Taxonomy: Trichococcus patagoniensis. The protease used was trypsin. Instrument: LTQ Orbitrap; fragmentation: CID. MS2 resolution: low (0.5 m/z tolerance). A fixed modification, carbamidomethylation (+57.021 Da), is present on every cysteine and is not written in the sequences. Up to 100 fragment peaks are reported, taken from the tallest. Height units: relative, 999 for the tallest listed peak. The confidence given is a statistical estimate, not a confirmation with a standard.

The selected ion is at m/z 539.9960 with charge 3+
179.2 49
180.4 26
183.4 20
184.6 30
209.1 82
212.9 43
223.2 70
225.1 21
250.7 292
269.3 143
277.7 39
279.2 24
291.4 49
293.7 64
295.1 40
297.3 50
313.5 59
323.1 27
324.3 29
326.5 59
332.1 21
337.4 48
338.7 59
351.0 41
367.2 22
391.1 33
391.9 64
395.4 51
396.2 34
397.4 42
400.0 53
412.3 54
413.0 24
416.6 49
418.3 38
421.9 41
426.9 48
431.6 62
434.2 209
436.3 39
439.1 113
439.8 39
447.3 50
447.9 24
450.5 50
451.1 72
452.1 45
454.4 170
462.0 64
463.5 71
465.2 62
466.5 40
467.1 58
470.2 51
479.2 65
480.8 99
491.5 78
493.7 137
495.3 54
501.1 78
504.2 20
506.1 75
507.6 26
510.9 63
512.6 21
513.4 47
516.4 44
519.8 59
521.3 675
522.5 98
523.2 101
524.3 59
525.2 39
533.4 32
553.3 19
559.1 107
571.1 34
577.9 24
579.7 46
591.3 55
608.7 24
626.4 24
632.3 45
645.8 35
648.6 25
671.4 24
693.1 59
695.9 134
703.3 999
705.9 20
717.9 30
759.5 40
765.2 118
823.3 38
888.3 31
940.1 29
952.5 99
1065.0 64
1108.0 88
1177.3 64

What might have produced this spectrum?
VINLLLEAGAAVIHGK
Confidence: fairly high, 90%

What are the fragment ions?
b8++ (434.2) | y4 (454.4) | y14++ (703.3) | y10 (952.5)

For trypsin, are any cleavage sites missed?
Zero.